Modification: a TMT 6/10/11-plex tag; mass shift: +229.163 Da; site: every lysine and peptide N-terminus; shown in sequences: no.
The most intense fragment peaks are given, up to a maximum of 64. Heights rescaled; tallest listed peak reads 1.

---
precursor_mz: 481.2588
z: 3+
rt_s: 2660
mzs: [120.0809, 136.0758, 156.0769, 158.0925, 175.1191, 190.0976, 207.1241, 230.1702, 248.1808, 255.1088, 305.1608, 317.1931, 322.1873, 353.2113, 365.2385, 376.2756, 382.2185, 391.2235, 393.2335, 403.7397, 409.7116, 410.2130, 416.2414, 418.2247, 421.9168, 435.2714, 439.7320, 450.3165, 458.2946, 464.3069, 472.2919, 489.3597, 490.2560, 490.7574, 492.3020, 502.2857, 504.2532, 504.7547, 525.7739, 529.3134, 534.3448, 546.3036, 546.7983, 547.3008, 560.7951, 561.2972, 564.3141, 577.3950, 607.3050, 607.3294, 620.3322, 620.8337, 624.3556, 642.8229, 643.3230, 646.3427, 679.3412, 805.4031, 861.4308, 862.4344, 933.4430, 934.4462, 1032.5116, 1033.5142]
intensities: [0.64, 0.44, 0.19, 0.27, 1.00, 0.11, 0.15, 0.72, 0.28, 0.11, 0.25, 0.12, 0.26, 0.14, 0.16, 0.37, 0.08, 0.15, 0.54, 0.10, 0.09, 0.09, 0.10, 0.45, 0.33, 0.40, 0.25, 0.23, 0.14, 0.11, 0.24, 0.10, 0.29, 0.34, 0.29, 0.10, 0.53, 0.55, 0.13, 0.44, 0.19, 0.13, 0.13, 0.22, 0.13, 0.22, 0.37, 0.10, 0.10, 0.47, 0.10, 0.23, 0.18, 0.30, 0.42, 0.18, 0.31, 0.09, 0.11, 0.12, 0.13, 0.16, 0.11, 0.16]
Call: YVDRDELFR
Match confidence: firm, 99%
PTMs: only the fixed ones
Elemental formula: C62[13C]4H101N16[15N]O19
Monoisotopic mass: 1440.7564 Da
Explained intensity: 57%
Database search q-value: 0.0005
Labelled peaks:
- y1, 175.1191
- cleaved tag, 230.1702
- imm. F, 120.0809
- b6++ iso1, 504.7547
- b1, 393.2335
- b6++, 504.2532
- b3, 607.3294
- y6++, 418.2247
- imm. Y, 136.0758
- y3, 435.2714
- y4, 564.3141
- y5, 679.3412
- b2, 492.3020
- y1-NH3, 158.0925
- y2, 322.1873
- y2-NH3, 305.1608
- b5++, 439.7320
- a1, 365.2385
- y7-NH3, 933.4430
- y4-H2O, 546.3036
- b7++, 560.7951
- b5-NH3 iso1, 862.4344
- a2, 464.3069
- b5-NH3, 861.4308
- y8-NH3, 1032.5116
- y6-NH3++ iso1, 410.2130
- y6-NH3++, 409.7116
- b4++, 382.2185

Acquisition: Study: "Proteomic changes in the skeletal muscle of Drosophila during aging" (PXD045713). Taxon: Drosophila melanogaster. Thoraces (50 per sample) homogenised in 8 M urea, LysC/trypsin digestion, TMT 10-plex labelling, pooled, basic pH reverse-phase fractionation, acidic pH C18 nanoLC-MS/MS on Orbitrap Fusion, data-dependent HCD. Conditions of this sample: run type: fraction series; strain: w1118; material: thorax (skeletal muscle), male; mixed conditions: age 1 week and 8 weeks; fraction: 14. Enzymatic digestion was performed using trypsin. Instrument: Orbitrap Fusion, HCD.